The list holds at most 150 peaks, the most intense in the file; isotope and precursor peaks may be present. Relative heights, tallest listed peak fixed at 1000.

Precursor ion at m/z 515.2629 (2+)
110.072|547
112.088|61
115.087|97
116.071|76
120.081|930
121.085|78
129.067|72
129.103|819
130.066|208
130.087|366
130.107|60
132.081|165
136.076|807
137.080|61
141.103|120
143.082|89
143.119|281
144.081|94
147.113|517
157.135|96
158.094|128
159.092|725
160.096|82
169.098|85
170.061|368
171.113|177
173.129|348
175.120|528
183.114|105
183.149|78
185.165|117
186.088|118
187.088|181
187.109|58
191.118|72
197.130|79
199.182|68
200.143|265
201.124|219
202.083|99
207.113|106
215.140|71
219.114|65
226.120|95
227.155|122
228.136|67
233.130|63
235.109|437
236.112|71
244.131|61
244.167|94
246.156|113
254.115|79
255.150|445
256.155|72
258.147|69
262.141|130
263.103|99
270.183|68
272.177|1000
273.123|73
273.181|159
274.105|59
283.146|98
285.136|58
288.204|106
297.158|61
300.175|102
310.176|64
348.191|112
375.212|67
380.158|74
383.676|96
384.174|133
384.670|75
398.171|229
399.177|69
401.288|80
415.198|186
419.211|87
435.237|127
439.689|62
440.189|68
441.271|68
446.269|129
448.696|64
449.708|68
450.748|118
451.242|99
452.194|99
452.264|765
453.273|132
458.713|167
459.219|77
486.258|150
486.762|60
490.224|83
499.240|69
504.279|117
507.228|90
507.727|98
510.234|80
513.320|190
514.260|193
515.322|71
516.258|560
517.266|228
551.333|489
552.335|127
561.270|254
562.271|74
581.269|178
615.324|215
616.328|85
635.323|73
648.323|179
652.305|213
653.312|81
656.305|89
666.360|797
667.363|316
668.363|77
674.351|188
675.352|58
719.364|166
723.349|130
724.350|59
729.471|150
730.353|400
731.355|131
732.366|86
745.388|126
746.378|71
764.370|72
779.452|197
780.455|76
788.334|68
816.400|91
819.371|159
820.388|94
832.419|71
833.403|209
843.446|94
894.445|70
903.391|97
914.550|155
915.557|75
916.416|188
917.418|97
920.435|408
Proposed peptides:
#1 WIDVPPM(+15.99)R, 98%
Formula: C47H72N12O12S
Calculated mass: 1028.5113 Da
Observed mass: 1028.511 Da
Residues the ladder does not order: V4-P5, P6-M7
Explained peaks:
  175.120 y1
  419.211 y3
  615.324 y5
  730.353 y6
  843.446 y7
  300.175 b2
  415.198 b3
  158.094 y1-NH3
  452.264 y4-CH4SO
  499.240 y4-NH3
  551.333 y5-CH4SO
  666.360 y6-CH4SO
  272.177 a2
  112.088 imm(R-NH3)
  159.092 imm(W)
  160.096 imm(W) iso1
  273.181 a2 iso1
  552.335 y5-CH4SO iso1
  616.328 y5 iso1
  667.363 y6-CH4SO iso1
  668.363 y6-CH4SO iso2
  731.355 y6 iso1

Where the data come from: Proteins were digested with trypsin. The fragmentation method was HCD.